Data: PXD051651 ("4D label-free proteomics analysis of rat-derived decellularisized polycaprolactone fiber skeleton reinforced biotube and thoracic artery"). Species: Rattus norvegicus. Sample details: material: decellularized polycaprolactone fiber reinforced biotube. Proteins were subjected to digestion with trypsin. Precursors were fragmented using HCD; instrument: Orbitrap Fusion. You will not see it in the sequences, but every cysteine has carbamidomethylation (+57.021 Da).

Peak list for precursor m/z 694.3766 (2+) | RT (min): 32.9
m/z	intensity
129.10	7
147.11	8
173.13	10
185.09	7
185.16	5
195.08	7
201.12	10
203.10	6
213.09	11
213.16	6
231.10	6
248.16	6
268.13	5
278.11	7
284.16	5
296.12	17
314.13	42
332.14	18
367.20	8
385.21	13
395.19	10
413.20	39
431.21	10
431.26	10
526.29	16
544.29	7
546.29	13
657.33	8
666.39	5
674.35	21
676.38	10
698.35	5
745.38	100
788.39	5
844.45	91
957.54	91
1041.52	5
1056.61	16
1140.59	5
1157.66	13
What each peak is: 147.11 y1 +K, 431.26 y4 +GNI, 546.29 y5 +D, 674.35 y6 +Q, 745.38 y7 +A, 844.45 y8 +V, 957.54 y9 +L, 1056.61 y10 +V, 1157.66 y11 +T, 231.10 b2 +ET, 332.14 b3 +T, 431.21 b4 +V, 544.29 b5 +L, 129.10 y1-H2O, 213.09 b2-H2O, 314.13 b3-H2O, 413.20 b4-H2O, 526.29 b5-H2O, 203.10 a2, 173.13 int(TV-CO), 185.16 int(VL-CO), 201.12 int(TV), 213.16 int(VL)
Putative IDs:
1. ETTVLVAQDGNIK 99%
Mods: none | Formula: C59H102N16O22 | Calculated monoisotopic mass: 1386.7355 Da | Mass error: +2.3 ppm | Share of listed intensity explained: 81% | Backbone bonds with an ion: 9 of 12 | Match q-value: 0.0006 | Protein's organism: Rattus norvegicus